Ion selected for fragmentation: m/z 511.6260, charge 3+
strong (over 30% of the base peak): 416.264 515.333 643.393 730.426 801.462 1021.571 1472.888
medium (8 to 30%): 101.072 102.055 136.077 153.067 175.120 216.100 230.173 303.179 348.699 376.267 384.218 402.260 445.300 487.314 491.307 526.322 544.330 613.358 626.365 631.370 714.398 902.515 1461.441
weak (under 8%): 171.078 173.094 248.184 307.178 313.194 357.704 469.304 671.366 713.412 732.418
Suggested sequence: EK[TMT6plex]GSTASQVLQR
Estimated confidence: 99%
Modifications: a TMT 6/10/11-plex tag on K2 | Calculated monoisotopic mass: 1531.8521 Da | Share of listed intensity explained: 65% | Backbone bonds with an ion: 10 of 11 | Protein: Solute carrier family 25 member 3 (Slc25a3, Q8VEM8) | Protein's organism: Mus musculus | Order taken from the database: E1-K2
Ions assigned: 101.072: Q immonium, 102.055: a1, 173.094: internal-TA, 175.120: y1, 216.100: internal-SQ, 230.173: whole tag, 303.179: y2, 307.178: b4-H2O 2+, 357.704: b5-H2O 2+, 416.264: y3, 469.304: b2-H2O, 487.314: b2, 515.333: y4, 526.322: b3-H2O, 544.330: b3, 613.358: b4-H2O, 626.365: y5-NH3, 631.370: b4, 643.393: y5, 671.366: b11-NH3 2+, 714.398: b5-H2O, 730.426: y6, 732.418: b5, 801.462: y7, 902.515: y8

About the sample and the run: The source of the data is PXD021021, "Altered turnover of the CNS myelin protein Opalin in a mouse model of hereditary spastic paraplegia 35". The analysed material came from Mus musculus. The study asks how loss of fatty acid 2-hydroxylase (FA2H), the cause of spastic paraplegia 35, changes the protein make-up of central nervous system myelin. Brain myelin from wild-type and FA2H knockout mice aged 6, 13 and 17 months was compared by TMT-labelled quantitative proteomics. Sample conditions: material: brain myelin; mixed conditions: wild type and FA2H knockout at 6, 13 and 17 months. Proteins were proteolysed with trypsin. Spectra from LTQ Orbitrap Velos. The software merged each recognised isotope cluster into one peak at charge 1.